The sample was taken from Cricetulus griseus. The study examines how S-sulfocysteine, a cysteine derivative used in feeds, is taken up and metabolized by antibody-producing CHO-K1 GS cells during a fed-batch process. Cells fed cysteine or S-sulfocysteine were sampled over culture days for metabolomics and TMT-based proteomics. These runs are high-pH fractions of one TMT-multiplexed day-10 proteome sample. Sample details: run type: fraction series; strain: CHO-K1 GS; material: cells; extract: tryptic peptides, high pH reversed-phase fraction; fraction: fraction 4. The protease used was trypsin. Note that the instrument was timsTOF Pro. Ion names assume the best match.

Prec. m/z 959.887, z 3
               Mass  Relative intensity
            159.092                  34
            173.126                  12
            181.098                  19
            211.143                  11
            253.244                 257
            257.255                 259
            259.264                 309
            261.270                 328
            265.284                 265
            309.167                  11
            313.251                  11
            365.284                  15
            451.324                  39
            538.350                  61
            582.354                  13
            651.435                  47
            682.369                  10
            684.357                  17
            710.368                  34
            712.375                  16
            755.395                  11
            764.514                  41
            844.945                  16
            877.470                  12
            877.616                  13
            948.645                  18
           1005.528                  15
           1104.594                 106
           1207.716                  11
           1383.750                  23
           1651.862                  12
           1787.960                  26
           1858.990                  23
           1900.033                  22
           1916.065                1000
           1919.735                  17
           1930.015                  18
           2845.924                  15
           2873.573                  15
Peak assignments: 451.324 is y1 +K[TMTpro], 538.350 is y2 +S, 651.435 is y3 +L, 764.514 is y4 +L, 877.616 is y5 +L, 948.645 is y6 +A, 877.470 is b6, 1005.528 is b7 +Q, 1104.594 is b8 +V, 1787.960 is b15, 1858.990 is b16 +A, 1930.015 is b17 +A, 1383.750 is b11-H2O
Candidate: [TMTpro]-AASQNTQVPTVTEGVAAALLLSK[TMTpro]
Chance of being right: 90%
Modified residues: a TMTpro tag on the N-terminus and a TMTpro tag on K23 | Chemical formula: C114[13C]14H219N29[15N]4O40 | Calculated mass: 2876.6468 Da | Explained intensity: 14% | Bond coverage: 11 of 22 | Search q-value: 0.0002 | Neutral mass: 2876.639 Da